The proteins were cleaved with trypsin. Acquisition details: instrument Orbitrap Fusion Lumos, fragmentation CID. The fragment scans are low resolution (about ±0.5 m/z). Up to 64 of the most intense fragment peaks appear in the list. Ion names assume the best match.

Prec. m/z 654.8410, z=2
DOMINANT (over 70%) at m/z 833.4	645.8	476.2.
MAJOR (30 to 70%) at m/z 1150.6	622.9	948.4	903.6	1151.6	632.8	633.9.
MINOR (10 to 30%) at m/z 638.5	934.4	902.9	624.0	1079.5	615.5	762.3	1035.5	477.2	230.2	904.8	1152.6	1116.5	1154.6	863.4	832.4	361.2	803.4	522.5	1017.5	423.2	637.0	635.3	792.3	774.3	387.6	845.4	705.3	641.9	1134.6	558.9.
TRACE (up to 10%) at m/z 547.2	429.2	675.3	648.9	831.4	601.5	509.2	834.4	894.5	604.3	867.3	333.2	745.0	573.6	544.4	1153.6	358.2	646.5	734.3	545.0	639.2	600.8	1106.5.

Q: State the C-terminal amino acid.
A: Arginine, written R.

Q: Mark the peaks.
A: y6 at 604.3; y7 at 675.3; y8 at 762.3; y9 at 833.4; y10 at 948.4; b1 at 361.2; b2 at 476.2; b3 at 547.2; b5 at 705.3; b6 at 792.3; b7 at 863.4; b8 at 934.4; b9 at 1035.5; b10 at 1134.6; y3-NH3 at 358.2; y4-NH3 at 429.2; b6-H2O at 774.3; b7-H2O at 845.4; b9-H2O at 1017.5; b10-H2O at 1116.5; a1 at 333.2; a10 at 1106.5; parent-H2O++ at 645.8; b2 M+1 at 477.2; y9 M+1 at 834.4

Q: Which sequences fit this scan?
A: [TMT6plex]-MDASASAATVR (0.99)

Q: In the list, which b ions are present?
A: b1, b2, b3, b5, b6, b7, b8, b9 and b10.